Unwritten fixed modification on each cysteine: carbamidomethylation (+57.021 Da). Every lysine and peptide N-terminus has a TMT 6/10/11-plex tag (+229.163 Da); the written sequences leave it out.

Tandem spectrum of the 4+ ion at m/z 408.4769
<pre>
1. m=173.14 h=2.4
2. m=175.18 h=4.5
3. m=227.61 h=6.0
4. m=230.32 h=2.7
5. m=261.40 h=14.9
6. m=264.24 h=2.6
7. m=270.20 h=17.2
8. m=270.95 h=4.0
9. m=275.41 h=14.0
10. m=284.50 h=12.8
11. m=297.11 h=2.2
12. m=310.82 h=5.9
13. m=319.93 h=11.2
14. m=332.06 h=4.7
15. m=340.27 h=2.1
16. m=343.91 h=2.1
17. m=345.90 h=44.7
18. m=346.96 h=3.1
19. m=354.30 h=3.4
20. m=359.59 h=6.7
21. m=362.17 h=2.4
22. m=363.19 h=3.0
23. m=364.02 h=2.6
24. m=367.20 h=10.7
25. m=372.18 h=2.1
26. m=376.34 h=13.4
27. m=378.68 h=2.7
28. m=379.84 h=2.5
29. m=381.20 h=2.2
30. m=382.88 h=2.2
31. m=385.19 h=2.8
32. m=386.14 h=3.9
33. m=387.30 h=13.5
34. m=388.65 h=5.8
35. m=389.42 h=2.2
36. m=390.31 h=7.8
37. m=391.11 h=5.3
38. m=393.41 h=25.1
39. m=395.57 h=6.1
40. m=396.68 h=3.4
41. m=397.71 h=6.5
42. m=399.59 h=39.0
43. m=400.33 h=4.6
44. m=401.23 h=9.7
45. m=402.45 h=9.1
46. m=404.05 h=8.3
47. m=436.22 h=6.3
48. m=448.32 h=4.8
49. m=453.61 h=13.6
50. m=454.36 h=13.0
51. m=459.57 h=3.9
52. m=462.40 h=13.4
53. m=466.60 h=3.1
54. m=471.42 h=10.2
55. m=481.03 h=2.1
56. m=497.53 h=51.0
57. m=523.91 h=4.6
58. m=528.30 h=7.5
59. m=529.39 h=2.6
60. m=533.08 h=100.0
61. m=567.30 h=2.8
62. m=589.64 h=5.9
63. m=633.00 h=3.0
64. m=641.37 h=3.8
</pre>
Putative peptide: HSLASSEYPVRR
Posterior probability: 99%
Mods: only the fixed ones
Monoisotopic mass: 1629.8790 Da
Explained intensity: 50%
Backbone bonds with an ion: 7 of 11
Source protein: Galactokinase (GALK1, P51570)
Location: 229-240
Taxon: Homo sapiens
Residues whose order the peaks leave open: S6-E7, Y8-R11
Interpreted peaks: y(1) = 175.18 | b(3)²⁺ = 284.50 | b(4)²⁺ = 319.93 | y(5)²⁺ = 345.90 | b(1) = 367.20 | y(10)³⁺ = 393.41 | parent-H2O⁴⁺ = 404.05 | y(7)²⁺ = 453.61 | b(7)-H2O²⁺ = 462.40 | b(7)²⁺ = 471.42 | y(8)²⁺ = 497.53 | y(9)²⁺ = 533.08 | b(3) = 567.30

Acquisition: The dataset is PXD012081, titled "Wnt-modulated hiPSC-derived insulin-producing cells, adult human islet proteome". The material is from Homo sapiens. Cells and islets lysed, FASP digestion, TMT 11-plex labelling, offline basic pH reversed-phase fractionation into 12 fractions; nanoLC (Accucore C18, 2.5 h gradient) on Orbitrap Fusion with multi-notch SPS-MS3 quantification. Experimental condition: run type: fraction series; material: hiPSC-derived pancreatic endocrine cells and adult pancreatic islets (mixed in TMT pool); extract: basic pH reversed-phase peptide fraction. Proteolytic enzyme: trypsin. Fragmentation: CID; instrument: Orbitrap Fusion. Fragment masses are of low resolution, good to about 0.5 m/z.